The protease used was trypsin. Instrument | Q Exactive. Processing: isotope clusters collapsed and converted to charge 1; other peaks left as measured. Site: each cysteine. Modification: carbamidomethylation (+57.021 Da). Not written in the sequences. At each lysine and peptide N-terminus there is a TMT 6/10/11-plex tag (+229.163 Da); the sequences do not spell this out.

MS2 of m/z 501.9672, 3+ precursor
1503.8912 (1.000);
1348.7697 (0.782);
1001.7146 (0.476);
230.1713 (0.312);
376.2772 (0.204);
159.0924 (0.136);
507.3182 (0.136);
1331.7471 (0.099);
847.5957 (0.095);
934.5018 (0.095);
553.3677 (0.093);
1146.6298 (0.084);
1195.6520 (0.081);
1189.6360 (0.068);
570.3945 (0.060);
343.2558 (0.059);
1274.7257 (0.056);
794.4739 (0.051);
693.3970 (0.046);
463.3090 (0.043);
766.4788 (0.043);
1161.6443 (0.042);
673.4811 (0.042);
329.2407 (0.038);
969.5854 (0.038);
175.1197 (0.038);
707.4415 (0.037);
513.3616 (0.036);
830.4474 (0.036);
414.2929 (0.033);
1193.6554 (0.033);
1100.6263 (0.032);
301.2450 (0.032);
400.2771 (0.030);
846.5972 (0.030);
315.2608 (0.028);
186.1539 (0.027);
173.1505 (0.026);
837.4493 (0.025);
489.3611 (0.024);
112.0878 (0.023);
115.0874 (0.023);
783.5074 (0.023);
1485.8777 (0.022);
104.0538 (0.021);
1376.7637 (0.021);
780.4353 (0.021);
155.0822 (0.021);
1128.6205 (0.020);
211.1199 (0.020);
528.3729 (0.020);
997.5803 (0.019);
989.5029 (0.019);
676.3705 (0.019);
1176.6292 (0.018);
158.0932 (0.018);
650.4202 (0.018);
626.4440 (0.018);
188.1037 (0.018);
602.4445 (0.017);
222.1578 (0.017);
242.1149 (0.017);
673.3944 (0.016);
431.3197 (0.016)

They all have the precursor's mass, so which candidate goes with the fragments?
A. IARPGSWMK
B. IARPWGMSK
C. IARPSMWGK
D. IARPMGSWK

Option A.

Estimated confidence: high
Matched peaks:
immonium M	104.0538
immonium R-NH3	112.0878
immonium W	159.0924
intact tag	230.1713
internal PGS	242.1149
a(1)	315.2608
b(1)	343.2558
y(1)	376.2772
b(2)	414.2929
y(2)	507.3182
b(3)-NH3	553.3677
b(3)	570.3945
b(4)-NH3	650.4202
y(3)-NH3	676.3705
y(3)	693.3970
b(5)-NH3	707.4415
y(4)	780.4353
b(6)-NH3	794.4739
y(5)	837.4493
y(6)	934.5018
a(7)	969.5854
b(7)	997.5803
a(8)	1100.6263
b(8)	1128.6205
y(8)	1161.6443
precursor	1503.8912